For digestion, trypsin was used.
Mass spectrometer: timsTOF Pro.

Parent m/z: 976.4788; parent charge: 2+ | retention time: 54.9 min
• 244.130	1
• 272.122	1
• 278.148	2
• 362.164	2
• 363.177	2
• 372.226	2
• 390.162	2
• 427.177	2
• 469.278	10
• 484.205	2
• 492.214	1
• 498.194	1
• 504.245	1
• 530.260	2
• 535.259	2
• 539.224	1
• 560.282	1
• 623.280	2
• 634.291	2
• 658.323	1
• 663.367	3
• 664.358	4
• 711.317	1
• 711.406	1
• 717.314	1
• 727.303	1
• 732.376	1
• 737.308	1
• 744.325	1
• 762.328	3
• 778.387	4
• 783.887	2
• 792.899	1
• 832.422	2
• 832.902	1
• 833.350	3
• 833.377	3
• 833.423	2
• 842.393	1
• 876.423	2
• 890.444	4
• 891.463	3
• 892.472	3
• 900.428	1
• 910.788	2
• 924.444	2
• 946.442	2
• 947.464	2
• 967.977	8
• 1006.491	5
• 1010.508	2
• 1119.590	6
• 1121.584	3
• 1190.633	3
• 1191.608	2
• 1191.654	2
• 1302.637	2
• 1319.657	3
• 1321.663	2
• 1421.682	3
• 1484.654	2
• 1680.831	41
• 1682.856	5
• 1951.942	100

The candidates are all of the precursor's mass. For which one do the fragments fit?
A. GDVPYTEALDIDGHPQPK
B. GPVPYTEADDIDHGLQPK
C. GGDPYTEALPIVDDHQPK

A = GDVPYTEALDIDGHPQPK.

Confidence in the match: almost certain
Assignments:
a3	244.13
b3	272.12
internal HPQ	363.18
y3	372.23
y4	469.28
y6	663.37
b7-H2O	744.33
b7	762.33
y7	778.39
y14-NH3^2+	783.89
b8	833.38
y16^2+	890.44
y8	891.46
y8 isotope	892.47
b9	946.44
p-NH3^2+	967.98
y9	1006.49
y10	1119.59
y11	1190.63
y12-NH3	1302.64
y12	1319.66
y15	1680.83
p	1951.94